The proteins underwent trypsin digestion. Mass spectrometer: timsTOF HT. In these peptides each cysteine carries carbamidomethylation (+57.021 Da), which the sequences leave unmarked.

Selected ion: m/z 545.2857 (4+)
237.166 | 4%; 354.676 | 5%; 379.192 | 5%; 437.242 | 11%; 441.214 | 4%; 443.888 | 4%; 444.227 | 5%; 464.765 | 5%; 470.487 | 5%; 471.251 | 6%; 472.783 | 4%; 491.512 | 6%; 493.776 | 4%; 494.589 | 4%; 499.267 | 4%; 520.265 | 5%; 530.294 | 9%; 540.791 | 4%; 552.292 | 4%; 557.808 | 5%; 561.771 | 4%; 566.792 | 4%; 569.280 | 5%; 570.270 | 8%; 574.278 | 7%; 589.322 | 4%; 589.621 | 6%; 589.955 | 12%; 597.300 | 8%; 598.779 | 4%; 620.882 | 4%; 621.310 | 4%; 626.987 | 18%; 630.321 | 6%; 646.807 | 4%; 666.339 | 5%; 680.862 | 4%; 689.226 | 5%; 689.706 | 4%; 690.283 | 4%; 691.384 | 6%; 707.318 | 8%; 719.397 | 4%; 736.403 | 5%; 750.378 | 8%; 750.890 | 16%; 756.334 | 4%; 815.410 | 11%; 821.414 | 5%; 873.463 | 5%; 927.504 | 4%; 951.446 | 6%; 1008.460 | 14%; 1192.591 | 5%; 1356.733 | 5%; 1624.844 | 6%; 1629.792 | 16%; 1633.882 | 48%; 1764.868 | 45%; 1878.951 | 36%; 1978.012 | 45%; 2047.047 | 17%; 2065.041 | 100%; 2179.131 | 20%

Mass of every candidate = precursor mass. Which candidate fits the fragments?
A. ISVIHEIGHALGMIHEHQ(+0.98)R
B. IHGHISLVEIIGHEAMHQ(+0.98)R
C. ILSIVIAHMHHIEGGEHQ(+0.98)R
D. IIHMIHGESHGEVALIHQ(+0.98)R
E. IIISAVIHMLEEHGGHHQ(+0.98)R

A, i.e. ISVIHEIGHALGMIHEHQ(+0.98)R. Count the b and y ions that match: 14 for A, 4 for B, 3 for C, 3 for D and 2 for E.

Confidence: 95%
Labelled peaks: 2065.041 = y18+, 1978.012 = y17+, 1878.951 = y16+, 626.987 = y16+++, 2047.047 = y18-H2O+, 1008.460 = y8+, 707.318 = y5+, 750.378 = y13++, 570.270 = y4+, 951.446 = y7+, 736.403 = b14++, 1192.591 = y10+, 470.487 = y16++++, 540.791 = p-H2O++++, 443.888 = y11+++, 441.214 = y3+, 493.776 = b9++, 690.283 = y5-NH3+